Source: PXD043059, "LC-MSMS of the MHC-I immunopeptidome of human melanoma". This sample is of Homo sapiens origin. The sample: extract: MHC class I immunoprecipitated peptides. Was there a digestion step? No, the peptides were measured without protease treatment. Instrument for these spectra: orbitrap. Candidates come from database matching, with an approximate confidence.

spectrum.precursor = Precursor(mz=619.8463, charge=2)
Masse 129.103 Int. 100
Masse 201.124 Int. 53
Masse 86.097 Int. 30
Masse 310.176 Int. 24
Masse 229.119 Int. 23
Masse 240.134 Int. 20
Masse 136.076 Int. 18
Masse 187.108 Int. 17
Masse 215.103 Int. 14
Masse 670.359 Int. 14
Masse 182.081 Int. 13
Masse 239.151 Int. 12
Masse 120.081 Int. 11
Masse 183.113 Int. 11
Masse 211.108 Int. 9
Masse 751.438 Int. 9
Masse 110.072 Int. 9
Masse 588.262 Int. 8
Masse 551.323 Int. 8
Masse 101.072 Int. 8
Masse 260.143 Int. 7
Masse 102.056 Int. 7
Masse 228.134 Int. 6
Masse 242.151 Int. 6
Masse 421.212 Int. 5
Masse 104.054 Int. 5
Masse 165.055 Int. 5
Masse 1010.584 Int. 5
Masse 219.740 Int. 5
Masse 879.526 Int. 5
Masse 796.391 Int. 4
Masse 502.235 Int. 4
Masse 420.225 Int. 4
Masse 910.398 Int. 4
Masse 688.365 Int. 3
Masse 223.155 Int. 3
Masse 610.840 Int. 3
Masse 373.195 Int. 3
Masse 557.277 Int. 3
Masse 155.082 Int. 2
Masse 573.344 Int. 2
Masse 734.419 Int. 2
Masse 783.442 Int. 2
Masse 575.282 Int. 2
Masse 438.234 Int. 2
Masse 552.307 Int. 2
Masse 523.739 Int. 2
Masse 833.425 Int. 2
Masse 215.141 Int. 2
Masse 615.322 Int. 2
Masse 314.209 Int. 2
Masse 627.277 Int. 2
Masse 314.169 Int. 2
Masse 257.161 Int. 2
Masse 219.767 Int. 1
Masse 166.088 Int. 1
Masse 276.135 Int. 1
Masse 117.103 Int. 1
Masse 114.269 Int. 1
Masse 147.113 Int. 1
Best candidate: EVMKSIIQKY
Certainty: 99%
Other contenders: none close
Modified residues: none | Molecular formula: C56H95N13O16S | Theoretical neutral mass: 1237.6740 Da | Precursor mass error: +3.2 ppm | Intensity explained: 51% | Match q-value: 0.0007 | Source protein: D-ribitol-5-phosphate cytidylyltransferase (CRPPA, A4D126) | Order not fixed by the main ion series: E1-V2
What each peak is: 182.081 = y1, 310.176 = y2, 438.234 = y3, 551.323 = y4, 751.438 = y6, 879.526 = y7, 1010.584 = y8, 229.119 = b2, 575.282 = b5, 688.365 = b6, 420.225 = y3-H2O, 421.212 = y3-NH3, 734.419 = y6-NH3, 211.108 = b2-H2O, 557.277 = b5-H2O, 670.359 = b6-H2O, 783.442 = b7-H2O, 102.056 = a1, 201.124 = a2, 610.840 = precursor-H2O 2+, 242.151 = int. IQ, 257.161 = int. QK, 260.143 = int. MK, 314.209 = int. SII, 86.097 = immonium L/I, 101.072 = immonium Q, 104.054 = immonium M, 136.076 = immonium Y